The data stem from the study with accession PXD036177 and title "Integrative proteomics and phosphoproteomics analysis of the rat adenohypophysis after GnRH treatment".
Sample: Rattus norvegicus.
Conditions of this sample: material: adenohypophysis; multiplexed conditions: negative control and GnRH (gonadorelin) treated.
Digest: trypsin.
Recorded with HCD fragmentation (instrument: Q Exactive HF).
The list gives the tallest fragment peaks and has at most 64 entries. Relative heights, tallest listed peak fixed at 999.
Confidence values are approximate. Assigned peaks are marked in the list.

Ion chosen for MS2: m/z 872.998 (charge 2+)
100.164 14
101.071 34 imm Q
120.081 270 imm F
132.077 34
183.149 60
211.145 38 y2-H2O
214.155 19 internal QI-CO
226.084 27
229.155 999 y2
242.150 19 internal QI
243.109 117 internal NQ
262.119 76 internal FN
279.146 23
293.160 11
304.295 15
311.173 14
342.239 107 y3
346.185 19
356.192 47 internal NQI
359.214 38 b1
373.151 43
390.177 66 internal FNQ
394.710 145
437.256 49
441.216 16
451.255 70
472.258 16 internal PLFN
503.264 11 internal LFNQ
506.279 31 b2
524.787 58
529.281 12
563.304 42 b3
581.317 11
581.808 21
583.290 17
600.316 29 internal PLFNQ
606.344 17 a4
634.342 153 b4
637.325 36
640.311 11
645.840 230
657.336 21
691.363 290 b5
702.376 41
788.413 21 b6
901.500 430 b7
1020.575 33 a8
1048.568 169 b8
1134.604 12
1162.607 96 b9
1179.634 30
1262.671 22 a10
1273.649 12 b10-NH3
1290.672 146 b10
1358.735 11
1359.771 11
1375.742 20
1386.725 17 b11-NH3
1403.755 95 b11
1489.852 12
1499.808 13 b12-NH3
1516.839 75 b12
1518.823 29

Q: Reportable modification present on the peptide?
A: Yes. Present: a TMT 6/10/11-plex tag on the N-terminus.

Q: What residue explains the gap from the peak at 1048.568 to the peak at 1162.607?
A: The gap amounts to 114.039; the matching residue is asparagine (N) at residue mass 114.043.

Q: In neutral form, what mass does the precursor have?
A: Result 1743.981 Da; calc: (m/z − 1.00728) × 2.

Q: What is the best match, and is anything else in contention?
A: {"[TMT6plex]-EFGAGPLFNQILPL": "99%"}

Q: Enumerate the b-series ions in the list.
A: b1, b2, b3, b4, b5, b6, b7, b8, b9, b10, b11 and b12.